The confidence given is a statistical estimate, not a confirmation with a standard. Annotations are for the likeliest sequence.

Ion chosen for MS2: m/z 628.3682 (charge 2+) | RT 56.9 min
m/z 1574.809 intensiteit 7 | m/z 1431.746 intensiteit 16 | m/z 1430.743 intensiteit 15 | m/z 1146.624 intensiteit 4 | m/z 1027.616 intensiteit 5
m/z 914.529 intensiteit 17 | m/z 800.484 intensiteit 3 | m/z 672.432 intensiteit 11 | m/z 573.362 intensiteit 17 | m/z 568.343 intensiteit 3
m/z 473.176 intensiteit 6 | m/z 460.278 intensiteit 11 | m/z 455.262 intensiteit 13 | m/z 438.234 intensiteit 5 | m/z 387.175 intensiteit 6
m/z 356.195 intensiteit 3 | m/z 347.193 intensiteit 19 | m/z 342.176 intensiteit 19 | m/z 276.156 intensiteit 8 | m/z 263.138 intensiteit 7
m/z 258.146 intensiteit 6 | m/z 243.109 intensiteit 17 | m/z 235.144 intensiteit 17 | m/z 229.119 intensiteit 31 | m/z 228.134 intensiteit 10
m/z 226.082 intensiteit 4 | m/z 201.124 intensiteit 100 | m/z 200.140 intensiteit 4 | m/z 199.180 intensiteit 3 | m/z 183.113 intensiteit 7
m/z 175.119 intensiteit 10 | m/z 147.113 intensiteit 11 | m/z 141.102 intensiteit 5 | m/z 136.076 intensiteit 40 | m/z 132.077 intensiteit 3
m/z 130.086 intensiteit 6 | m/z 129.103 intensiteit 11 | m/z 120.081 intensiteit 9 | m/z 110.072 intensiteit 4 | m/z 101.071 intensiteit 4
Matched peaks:
* 147.11 = y1
* 276.16 = y2
* 347.19 = y3
* 460.28 = y4
* 573.36 = y5
* 672.43 = y6
* 800.48 = y7
* 914.53 = y8
* 1027.62 = y9
* 229.12 = b2
* 129.10 = y1-H2O
* 130.09 = y1-NH3
* 258.15 = y2-H2O
* 438.23 = b4-H2O
* 201.12 = a2
* 200.14 = int. IN-CO
* 228.13 = int. IN
* 243.11 = int. NQ
* 342.18 = int. NQV
* 356.20 = int. INQ
* 455.26 = int. INQV
* 101.07 = imm Q
Possible peptides:
  DIINQVLIAEK (firm)
Modifications: none
Chemical formula: C56H98N14O18
Theoretical neutral mass: 1254.7184 Da
Error: +2.8 ppm
Intensity explained: 67%
Precursor neutral mass: 1254.722 Da
Order not shown by the fragments: D1-I2

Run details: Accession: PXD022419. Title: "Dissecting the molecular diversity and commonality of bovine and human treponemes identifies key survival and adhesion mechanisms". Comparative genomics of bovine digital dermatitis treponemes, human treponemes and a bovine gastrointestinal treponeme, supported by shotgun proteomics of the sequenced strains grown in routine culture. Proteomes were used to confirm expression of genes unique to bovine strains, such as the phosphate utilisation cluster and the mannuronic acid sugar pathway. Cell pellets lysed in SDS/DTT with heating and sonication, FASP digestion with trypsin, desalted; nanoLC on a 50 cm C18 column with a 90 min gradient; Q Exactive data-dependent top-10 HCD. Conditions of this sample: organism: Treponema pedis; material: cell pellet. Protein digestion was performed with trypsin. Analysis was carried out on Q Exactive.